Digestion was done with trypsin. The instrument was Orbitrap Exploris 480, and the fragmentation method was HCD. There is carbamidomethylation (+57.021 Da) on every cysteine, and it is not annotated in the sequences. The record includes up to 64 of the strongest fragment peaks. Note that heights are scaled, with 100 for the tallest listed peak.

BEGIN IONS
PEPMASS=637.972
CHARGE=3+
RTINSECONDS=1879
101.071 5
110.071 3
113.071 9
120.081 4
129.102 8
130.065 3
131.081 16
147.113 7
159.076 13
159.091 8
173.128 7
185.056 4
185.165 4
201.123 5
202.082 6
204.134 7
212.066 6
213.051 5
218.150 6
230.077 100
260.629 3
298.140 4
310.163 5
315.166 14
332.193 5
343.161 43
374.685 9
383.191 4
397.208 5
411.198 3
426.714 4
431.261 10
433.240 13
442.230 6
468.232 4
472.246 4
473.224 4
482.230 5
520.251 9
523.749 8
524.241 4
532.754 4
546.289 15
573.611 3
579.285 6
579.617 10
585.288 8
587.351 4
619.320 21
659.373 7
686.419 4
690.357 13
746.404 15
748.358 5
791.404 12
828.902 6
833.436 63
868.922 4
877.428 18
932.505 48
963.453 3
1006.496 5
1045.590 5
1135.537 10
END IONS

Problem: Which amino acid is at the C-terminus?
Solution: Lysine (K).

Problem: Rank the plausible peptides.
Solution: GTPGIDHVESQTAWTQGK
How sure: 0.90

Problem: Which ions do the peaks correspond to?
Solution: 101.07 imm Q, 110.07 imm H, 129.10 y1-H2O, 131.08 a2, 147.11 y1, 159.08 b2, 159.09 imm W, 204.13 y2, 310.16 y5++, 315.17 y3-NH3, 332.19 y3, 383.19 PGID internal, 433.24 y4, 520.25 PGIDH internal, 585.29 y16+++, 619.32 y5, 690.36 y6, 791.40 y7, 828.90 y15++, 868.92 y16-NH3++, 877.43 y16++, 1006.50 y9, 1135.54 y10